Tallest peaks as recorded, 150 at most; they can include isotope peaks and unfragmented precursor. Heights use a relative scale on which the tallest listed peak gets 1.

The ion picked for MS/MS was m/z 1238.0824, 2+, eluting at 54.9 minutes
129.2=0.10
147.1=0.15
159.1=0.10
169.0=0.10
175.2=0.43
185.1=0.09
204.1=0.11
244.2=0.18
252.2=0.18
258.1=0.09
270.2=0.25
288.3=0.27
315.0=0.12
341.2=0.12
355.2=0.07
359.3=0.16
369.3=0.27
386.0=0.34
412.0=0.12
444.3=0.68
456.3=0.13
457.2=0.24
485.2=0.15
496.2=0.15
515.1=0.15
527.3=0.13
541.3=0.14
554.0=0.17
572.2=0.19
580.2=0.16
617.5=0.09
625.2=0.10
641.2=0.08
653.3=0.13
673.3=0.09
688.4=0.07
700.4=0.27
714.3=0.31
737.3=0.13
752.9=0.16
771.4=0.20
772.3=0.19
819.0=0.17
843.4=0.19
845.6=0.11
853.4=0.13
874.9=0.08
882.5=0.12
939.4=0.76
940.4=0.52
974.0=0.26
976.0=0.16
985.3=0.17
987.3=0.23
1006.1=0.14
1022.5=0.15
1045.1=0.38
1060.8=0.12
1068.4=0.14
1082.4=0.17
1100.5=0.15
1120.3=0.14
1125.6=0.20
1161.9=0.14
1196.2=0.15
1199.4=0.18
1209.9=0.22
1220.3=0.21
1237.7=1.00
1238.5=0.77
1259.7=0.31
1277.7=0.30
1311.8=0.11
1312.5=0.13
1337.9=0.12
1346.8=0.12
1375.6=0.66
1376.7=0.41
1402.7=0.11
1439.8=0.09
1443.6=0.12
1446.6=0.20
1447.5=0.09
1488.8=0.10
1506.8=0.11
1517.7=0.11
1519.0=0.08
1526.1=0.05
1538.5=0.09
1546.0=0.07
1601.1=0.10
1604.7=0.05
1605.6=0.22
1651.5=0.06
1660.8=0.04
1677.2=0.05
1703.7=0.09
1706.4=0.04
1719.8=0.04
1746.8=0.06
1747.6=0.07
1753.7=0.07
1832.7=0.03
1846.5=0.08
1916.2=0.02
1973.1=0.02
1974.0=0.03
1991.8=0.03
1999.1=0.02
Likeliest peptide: LSSVPCGGAVSAAPAST[Phospho]PAAGGAAPAEK
Probability correct: 0.90
Not ruled out: LSSVPCGGAVSAAPAS[Phospho]TPAAGGAAPAEK - 0.05
Modified residues: phosphorylation on T17
Elemental formula: C101H168N29O39PS
Precursor error: -0.4 ppm
Bonds covered: 15 of 27
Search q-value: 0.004
Stretches of unproven order: L1-S3, C6-A9, P14-T17, P18-A19, G22-A23, P25-E27
Fragment matches, assuming the first: [(147.1, "y1"), (270.2, "b3-H2O"), (288.3, "b3"), (359.3, "a4"), (369.3, "b4-H2O"), (444.3, "y4"), (456.3, "a5"), (515.1, "y5"), (673.3, "a8"), (688.4, "y15++"), (700.4, "y8"), (771.4, "y9"), (843.4, "a10 or y19-H2O++"), (853.4, "b10-H2O"), (939.4, "y11"), (940.4, "y11 isotope"), (1022.5, "y12-H3PO4"), (1045.1, "y24++"), (1100.5, "b13"), (1277.7, "y15-H3PO4"), (1375.6, "y15"), (1376.7, "y15 isotope"), (1446.6, "y16"), (1447.5, "y16 isotope"), (1506.8, "y18-H3PO4"), (1517.7, "y17"), (1604.7, "y18"), (1703.7, "y19"), (1832.7, "b21"), (1974.0, "y23-H2O"), (1991.8, "y23")]

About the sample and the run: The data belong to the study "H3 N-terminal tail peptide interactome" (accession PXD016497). The biological source of the sample is Xenopus laevis. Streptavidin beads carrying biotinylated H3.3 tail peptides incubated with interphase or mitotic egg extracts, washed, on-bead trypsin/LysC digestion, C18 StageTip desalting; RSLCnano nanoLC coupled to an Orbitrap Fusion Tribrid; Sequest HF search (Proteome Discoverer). Sample conditions: material: egg extract; extract: biotinylated H3.3 N-terminal tail peptide pull-down, streptavidin beads. Protease used: trypsin. Peptide fragmentation: HCD. Fragment masses are of low resolution, good to about 0.5 m/z.